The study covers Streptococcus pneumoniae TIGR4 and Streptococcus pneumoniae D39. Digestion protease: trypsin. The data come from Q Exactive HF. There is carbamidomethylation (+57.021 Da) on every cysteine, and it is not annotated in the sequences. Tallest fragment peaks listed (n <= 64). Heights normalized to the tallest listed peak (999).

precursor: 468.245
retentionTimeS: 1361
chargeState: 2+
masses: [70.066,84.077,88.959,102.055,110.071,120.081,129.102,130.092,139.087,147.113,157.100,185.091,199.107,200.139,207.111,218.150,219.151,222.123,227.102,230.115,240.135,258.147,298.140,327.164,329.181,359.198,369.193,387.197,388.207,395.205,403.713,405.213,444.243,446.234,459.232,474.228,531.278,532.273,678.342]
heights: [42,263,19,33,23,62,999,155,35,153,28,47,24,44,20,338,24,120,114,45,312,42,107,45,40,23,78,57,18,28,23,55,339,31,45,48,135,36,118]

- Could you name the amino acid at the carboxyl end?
  Lysine (K)

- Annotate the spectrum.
  y1 +K: 147.113
y2 +A: 218.150
y4 +PE: 444.243
y5 +S: 531.278
y6 +F: 678.342
b2 +EK: 258.147
b3 +F: 405.213
y1-H2O: 129.102
y2-H2O: 200.139
y3-H2O: 329.181
b2-H2O: 240.135
b4-H2O: 474.228
a1: 102.055
internal SP: 185.091
internal PE-CO: 199.107
internal PE: 227.102
internal PEA: 298.140
imm. P: 70.066
imm. F: 120.081

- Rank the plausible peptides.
  1) EKFSPEAK | almost certain, 99%

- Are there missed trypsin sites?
  1 in total, after K2.

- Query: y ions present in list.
  y1, y2, y4, y5 and y6.

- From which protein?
  Endopeptidase O (pepO, A0A0H2ZQ35, Streptococcus pneumoniae), residues 330 to 337.

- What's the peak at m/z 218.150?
  m/z 218.150: y2, the last 2 residues (AK), charge 1+.